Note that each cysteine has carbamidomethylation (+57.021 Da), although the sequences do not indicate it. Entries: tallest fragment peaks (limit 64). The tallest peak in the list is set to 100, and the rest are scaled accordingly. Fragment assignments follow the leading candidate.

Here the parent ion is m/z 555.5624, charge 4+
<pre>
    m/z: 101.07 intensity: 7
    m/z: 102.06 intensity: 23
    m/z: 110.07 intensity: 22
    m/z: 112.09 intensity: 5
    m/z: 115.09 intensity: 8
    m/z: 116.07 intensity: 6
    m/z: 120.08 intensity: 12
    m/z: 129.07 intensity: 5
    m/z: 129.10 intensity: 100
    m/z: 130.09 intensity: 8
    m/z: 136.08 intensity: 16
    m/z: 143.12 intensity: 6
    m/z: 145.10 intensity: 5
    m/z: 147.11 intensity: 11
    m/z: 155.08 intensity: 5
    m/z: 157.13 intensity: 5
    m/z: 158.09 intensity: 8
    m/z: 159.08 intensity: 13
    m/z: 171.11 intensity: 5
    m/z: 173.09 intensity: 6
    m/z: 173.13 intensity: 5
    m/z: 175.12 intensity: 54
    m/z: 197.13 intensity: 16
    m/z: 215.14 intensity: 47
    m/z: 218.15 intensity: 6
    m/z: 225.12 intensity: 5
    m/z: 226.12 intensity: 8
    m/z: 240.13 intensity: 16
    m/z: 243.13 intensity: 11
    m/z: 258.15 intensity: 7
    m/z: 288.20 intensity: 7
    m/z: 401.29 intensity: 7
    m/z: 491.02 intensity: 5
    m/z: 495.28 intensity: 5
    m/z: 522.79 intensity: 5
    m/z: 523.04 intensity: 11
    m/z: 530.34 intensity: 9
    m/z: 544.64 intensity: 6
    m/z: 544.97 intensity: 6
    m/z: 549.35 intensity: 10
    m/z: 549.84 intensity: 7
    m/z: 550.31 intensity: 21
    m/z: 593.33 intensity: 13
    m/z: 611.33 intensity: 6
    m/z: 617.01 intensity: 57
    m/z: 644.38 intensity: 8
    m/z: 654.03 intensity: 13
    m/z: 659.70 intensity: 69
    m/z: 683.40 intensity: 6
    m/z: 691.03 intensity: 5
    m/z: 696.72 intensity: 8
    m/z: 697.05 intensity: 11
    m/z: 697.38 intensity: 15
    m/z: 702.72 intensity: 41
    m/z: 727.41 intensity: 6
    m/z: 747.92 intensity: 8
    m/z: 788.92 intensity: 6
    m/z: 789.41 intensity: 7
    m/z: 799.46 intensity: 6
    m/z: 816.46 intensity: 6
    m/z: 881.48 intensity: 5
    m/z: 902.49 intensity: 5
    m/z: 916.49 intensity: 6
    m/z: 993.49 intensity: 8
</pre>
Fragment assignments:
  659.70 y16+++
  617.01 y15+++
  175.12 y1+
  215.14 a2+
  702.72 y17+++
  102.06 E immonium
  110.07 H immonium
  550.31 y13+++
  240.13 int(EK-H2O)
  593.33 y14+++
  243.13 b2+
  549.35 y9++
  530.34 y4+
  644.38 y5+
  158.09 y1-NH3+
  747.92 y12-NH3++
  401.29 y3+
  288.20 y2+
  258.15 int(EK)
  816.46 y13-NH3++
  916.49 y15-NH3++
  683.40 y11-NH3++
  112.09 R-NH3 immonium
  225.12 b2-H2O+
Sequence: LEKAEHERELALRNELIR
Match confidence: 0.99
Alternative assignments: none
PTMs: none
Monoisotopic mass: 2218.2182 Da
Precursor error: +1.0 ppm
Backbone bonds with an ion: 11 of 17
Precursor neutral mass: 2218.220 Da
Order not fixed by the main ion series: H6-E9, L10-R13

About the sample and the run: Source organism: Homo sapiens. Recorded for this sample: material: peripheral blood mononuclear cells; treatment: inflammatory stimulation; extract: nuclear proteins; method: Q Exactive LC-MS/MS. Protease: trypsin. Tandem mass spectra were obtained by HCD.